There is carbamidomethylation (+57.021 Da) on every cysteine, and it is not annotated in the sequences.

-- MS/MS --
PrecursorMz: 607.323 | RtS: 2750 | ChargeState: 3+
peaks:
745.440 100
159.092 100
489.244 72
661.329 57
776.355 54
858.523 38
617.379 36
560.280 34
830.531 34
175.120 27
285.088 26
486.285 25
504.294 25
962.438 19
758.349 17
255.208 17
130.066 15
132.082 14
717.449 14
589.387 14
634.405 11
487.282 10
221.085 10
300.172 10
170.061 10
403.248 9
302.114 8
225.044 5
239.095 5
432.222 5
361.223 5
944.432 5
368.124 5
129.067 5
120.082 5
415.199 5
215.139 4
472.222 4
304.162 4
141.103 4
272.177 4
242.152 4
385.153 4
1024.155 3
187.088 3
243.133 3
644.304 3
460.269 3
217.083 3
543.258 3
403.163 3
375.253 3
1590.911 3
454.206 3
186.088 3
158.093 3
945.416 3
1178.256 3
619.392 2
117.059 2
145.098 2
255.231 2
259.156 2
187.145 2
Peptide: RFVTLQIWDTAGQER
Posterior probability: 99%
Alternatives: -
Source protein: Ras-related protein Rab-9B (RAB9B, Q9NP90); Residues: 54-68; Protein's organism: Homo sapiens
Explained peaks: {"745.44": "b6", "159.09": "immonium W", "489.24": "y4", "661.33": "y6", "776.36": "y7", "858.52": "b7", "617.38": "b5", "560.28": "y5", "830.53": "a7", "175.12": "y1", "486.29": "b4-H2O", "504.29": "b4", "962.44": "y8", "758.35": "y7-H2O", "717.45": "a6", "589.39": "a5", "300.17": "int(IW)", "403.25": "b3", "302.11": "int(WD)", "432.22": "y3", "944.43": "y8-H2O", "129.07": "int(AG)", "120.08": "immonium F", "415.20": "y3-NH3", "215.14": "int(TL)", "472.22": "y4-NH3", "304.16": "y2", "272.18": "int(IW-CO)", "242.15": "int(LQ)", "385.15": "int(WDT-H2O)", "644.30": "y6-NH3", "217.08": "int(DT)", "543.26": "y5-NH3", "403.16": "int(WDT)", "375.25": "a3", "186.09": "int(GQ)", "158.09": "y1-NH3", "945.42": "y8-NH3", "187.15": "int(TL-CO)"}

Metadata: The sample originates from Homo sapiens. The peptide ions were fragmented by HCD.